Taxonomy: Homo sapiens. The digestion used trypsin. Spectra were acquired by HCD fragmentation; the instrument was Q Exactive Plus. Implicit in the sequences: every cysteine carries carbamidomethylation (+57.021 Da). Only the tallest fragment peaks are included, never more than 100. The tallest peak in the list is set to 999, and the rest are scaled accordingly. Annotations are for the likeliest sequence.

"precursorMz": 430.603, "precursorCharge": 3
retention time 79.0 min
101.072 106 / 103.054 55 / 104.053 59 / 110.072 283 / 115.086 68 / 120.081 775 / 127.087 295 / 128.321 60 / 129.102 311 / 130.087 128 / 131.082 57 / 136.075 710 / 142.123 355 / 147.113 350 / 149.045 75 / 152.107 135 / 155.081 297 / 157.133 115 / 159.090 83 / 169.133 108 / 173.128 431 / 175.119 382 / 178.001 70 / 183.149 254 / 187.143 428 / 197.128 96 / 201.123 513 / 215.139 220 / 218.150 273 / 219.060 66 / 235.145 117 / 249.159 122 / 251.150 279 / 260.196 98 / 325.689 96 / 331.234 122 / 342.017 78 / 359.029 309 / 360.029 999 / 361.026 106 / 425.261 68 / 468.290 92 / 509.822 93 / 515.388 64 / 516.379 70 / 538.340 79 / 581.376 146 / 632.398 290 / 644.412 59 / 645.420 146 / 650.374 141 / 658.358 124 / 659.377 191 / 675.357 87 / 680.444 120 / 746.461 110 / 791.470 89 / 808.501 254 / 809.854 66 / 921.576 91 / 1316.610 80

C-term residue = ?
Lysine, written K.

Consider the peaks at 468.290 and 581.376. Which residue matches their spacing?
Gap: 113.086 | Match: leucine or isoleucine (L/I) | Residue mass: 113.084

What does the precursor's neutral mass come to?
The value is 1288.787 Da, the product of (m/z − 1.00728) and 3.

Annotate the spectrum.
y2-NH3 at 201.123; a2 at 187.143; y1 at 147.113; y1-H2O at 129.102; immonium H at 110.072; y2 at 218.150; y7 at 808.501; b2 at 215.139; y5 at 581.376; y1-NH3 at 130.087; y3 at 331.234; y6 at 680.444; immonium Q at 101.072; b2-H2O at 197.128; y9++ at 509.822; y4 at 468.290; y7-NH3 at 791.470

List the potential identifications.
1. LTGPIQVIHLAK - near certain